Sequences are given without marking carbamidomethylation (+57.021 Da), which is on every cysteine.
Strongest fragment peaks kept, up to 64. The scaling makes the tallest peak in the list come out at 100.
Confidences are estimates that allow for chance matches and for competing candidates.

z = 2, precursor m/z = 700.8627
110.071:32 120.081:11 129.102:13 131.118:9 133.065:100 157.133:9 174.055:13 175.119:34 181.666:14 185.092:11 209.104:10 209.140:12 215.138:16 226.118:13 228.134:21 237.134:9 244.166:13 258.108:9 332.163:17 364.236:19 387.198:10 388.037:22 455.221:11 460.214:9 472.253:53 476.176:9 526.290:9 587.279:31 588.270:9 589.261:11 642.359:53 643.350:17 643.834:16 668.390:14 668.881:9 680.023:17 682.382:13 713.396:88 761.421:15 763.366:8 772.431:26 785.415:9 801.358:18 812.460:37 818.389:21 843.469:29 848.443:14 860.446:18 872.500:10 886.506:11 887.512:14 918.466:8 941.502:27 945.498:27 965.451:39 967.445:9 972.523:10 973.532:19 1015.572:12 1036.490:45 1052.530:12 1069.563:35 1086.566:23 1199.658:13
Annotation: [(175.119, "y1 +R"), (472.253, "y4 +PAE"), (642.359, "y6 +GL"), (713.396, "y7 +A"), (812.460, "y8 +V"), (941.502, "y9 +E"), (1069.563, "y10 +Q"), (332.163, "b2 +LW(diox)"), (460.214, "b3 +Q"), (589.261, "b4 +E"), (455.221, "y4-NH3"), (1052.530, "y10-NH3"), (526.290, "y10-H2O²⁺"), (228.134, "int. VAG"), (476.176, "int. W(diox)QE")]
Rank 1: LW(diox)QEVAGLPAER
Chance of being right: 90%
Modifications: dioxidation on W2 | Monoisotopic mass: 1399.7096 Da | Error: +0.9 ppm | Cleavages seen: 7 of 11 | Taxon: Mycobacterium tuberculosis | Measured neutral mass: 1399.711 Da | Residues the ladder does not order: L1-W2, G7-L8, P9-E11

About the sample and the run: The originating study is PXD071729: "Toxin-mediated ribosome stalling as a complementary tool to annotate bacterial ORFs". The biological source of the sample is Mycobacterium tuberculosis H37Rv. Digested with trypsin. Data acquired on Orbitrap Eclipse.